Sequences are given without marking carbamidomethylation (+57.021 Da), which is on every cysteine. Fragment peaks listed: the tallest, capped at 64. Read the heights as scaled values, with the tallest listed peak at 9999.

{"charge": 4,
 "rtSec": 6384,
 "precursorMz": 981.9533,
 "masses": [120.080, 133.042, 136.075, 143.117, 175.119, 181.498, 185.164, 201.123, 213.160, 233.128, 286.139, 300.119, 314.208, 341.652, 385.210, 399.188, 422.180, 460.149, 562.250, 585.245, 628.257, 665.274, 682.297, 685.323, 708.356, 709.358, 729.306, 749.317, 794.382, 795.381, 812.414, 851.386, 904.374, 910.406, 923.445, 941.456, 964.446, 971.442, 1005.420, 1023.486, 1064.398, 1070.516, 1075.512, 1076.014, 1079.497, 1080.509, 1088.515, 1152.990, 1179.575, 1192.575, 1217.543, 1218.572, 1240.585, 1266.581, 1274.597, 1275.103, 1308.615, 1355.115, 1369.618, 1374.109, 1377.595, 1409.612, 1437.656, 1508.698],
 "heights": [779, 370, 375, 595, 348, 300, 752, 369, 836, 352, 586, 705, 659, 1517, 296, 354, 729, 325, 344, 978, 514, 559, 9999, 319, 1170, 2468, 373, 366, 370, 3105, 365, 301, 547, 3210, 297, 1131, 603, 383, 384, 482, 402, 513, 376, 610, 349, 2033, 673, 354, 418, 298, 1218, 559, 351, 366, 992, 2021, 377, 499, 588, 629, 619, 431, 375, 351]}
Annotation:
  175.119 y1 +R
  422.180 y3 +SC
  585.245 y4 +Y
  682.297 y5 +P
  341.652 y5++
  795.381 y6 +L
  910.406 y7 +D
  1023.486 y8 +I
  1080.509 y9 +G
  1179.575 y10 +V
  1308.615 y11 +E
  1437.656 y12 +E
  1508.698 y13 +A
  1075.512 y18++
  1274.597 y22++
  213.160 b2 +LV
  314.208 b3 +T
  812.414 b8
  941.456 b9 +E
  1088.515 b10 +F
  1377.595 b12 +EC
  665.274 y5-NH3
  923.445 b9-H2O
  1070.516 b10-H2O
  185.164 a2
  201.123 int(VT)
  286.139 int(EVG)
  300.119 int(PSD)
  385.210 int(VGID)
  399.188 int(PSDV)
  460.149 int(CPSD)
  562.250 int(PSDVY)
  628.257 int(PDGTQE)
  120.080 F immonium
  133.042 C(cam) immonium
  136.075 Y immonium
  1076.014 y18++ 13C
  1275.103 y22++ 13C
Best match: LVTPDGTQEFECPSDVYILDHAEEVGIDLPYSCR
Confidence: confident
Monoisotopic mass: 3923.7870 Da
Precursor mass error: -0.7 ppm
Precursor neutral mass: 3923.784 Da

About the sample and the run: The specimen is from Lathyrus oleraceus. Sample details: material: chloroplast membrane fraction; extract: sucrose gradient membrane fraction, in-gel tryptic digest. The proteins had been digested by trypsin. The experiment used Orbitrap Eclipse as its mass spectrometer.